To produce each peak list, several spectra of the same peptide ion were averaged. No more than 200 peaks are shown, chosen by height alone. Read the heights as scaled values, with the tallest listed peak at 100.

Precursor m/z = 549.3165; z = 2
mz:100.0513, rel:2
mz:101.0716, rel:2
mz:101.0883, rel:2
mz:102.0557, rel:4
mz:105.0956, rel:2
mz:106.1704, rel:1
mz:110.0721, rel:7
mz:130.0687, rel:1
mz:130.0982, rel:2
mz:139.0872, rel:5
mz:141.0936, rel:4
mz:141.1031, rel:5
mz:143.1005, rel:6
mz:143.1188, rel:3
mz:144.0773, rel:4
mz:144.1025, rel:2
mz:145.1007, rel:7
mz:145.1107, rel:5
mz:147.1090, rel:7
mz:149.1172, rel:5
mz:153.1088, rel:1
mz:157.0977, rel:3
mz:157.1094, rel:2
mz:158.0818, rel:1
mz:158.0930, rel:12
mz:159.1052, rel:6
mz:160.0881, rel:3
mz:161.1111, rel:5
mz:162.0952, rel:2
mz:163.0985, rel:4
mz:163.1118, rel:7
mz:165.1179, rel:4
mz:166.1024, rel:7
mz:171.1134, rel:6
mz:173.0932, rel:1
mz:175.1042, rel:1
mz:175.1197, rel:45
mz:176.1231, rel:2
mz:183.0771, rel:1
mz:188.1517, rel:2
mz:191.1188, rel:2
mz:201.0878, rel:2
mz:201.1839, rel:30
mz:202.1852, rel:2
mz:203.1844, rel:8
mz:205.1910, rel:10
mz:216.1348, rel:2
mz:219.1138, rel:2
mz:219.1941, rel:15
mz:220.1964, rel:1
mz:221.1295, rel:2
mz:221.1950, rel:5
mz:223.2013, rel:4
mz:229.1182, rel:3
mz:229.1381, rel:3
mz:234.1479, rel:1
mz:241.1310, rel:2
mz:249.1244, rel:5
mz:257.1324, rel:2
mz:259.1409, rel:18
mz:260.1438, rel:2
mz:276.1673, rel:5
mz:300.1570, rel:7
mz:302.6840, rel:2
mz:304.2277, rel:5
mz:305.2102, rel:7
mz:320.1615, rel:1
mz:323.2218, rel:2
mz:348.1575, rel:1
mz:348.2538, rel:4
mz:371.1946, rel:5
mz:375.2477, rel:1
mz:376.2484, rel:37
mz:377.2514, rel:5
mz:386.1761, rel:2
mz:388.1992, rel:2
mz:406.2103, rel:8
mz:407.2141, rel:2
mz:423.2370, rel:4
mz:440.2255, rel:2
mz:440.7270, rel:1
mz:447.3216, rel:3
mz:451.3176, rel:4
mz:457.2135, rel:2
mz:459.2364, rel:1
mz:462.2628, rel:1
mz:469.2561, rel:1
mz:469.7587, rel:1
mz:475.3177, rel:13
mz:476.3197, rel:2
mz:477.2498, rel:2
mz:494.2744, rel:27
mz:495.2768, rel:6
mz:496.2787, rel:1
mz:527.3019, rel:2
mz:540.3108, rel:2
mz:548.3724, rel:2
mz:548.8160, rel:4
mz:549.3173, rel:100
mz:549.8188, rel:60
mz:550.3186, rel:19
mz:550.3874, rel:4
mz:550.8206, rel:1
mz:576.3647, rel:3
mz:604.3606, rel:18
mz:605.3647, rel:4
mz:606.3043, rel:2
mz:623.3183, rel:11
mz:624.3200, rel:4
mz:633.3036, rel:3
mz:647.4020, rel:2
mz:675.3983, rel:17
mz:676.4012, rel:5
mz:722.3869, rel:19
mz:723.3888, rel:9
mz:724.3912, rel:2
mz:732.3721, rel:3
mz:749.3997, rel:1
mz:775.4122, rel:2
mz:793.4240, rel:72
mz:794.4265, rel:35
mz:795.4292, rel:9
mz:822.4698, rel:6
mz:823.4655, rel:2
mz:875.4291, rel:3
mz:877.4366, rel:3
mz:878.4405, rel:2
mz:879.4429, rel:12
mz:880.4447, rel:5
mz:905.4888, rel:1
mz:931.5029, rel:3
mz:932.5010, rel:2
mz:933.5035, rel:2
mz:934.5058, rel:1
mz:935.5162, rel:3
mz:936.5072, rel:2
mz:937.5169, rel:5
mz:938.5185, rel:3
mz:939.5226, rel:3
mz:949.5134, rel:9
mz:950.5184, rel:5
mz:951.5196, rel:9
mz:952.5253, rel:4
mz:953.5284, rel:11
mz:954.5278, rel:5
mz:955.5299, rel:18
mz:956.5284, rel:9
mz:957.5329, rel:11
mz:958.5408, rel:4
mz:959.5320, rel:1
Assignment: [iTRAQ8plex]-AVEAFTR - 99%
Mods: an iTRAQ 8-plex tag on the N-terminus | Formula: C42[13C]7H80N13[15N]O14 | Calculated mass: 1096.6184 Da | Share of listed intensity explained: 48% | Cleavages seen: 6 of 6 | Species: Escherichia coli
Assigned peaks:
549.32 p 2+
549.82 p 2+ iso1
175.12 y1
376.25 b1
494.27 y4
550.32 p 2+ iso2
722.39 y6
604.36 b3
259.14 y2-NH3
675.40 b4
475.32 b2
158.09 y1-NH3
623.32 y5
723.39 y6 iso1
406.21 y3-NH3
305.21 whole tag
300.16 internal-VEA
495.28 y4 iso1
822.47 b5
276.17 y2
676.40 b4 iso1
377.25 b1 iso1
423.24 y3
624.32 y5 iso1
102.06 imm(E)
605.36 b3 iso1
348.25 a1
576.36 a3
447.32 a2
176.12 y1 iso1
823.47 b5 iso1
476.32 b2 iso1
157.11 y1-H2O
477.25 y4-NH3
540.31 p-H2O 2+
724.39 y6 iso2
260.14 y2-NH3 iso1
407.21 y3-NH3 iso1
647.40 a4
320.16 internal-AFT
550.82 p 2+ iso3
348.16 internal-EAF
496.28 y4 iso2

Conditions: The sample material stems from Escherichia coli. Fragmentation was done with HCD.